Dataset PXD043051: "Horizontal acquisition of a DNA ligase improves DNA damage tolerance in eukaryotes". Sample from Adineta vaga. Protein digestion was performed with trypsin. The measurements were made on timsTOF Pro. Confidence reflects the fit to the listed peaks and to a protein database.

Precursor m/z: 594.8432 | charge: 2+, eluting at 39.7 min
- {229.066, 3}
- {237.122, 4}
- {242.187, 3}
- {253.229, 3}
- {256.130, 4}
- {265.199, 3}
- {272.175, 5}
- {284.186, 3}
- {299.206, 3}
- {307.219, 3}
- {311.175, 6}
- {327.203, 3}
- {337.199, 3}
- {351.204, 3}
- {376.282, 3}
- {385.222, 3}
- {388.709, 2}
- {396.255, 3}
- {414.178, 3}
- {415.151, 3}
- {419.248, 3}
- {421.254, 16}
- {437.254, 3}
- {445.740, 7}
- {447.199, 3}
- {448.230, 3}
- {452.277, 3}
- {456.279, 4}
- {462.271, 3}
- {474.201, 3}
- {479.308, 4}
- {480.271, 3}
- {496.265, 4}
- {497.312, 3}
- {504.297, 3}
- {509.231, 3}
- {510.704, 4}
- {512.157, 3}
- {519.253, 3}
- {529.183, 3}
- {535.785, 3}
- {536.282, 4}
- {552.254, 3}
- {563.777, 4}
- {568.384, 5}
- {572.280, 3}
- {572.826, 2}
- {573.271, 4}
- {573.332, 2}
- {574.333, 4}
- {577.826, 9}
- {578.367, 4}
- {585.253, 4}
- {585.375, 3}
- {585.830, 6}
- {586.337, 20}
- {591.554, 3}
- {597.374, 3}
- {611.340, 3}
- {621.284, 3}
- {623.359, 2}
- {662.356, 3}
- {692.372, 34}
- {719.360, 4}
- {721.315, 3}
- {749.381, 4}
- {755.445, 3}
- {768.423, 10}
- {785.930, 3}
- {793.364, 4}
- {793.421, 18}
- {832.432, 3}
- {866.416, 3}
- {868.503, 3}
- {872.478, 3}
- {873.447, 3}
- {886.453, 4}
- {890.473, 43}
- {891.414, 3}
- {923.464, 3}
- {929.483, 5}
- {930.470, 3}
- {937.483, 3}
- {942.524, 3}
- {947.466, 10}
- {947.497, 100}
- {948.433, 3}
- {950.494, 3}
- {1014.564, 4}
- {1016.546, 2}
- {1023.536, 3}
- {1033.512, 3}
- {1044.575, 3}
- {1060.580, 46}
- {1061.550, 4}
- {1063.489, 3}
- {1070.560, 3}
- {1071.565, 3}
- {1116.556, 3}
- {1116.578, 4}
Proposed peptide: KLGPTVGDVFR, 0.99
Share of listed intensity explained: 54%
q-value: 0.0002
Protein: ATP synthase subunit b (EDS130_LOCUS36949, A0A815M719)
Protein positions: 150-160
Neutral mass: 1187.672 Da
Peak identities:
y9: 947.50
y10: 1060.58
y8: 890.47
y6: 692.37
y7: 793.42
y3: 421.25
b8: 768.42
y8(2+): 445.74
parent-18(2+): 585.83
y9-18: 929.48
b10: 1014.56
y4: 536.28
b6-18: 578.37
int(GPT): 256.13
y8-17: 873.45
b3: 299.21
b4: 396.26
b7(2+): 327.20
b2: 242.19
b5: 497.31
y4-17: 519.25
y9-17: 930.47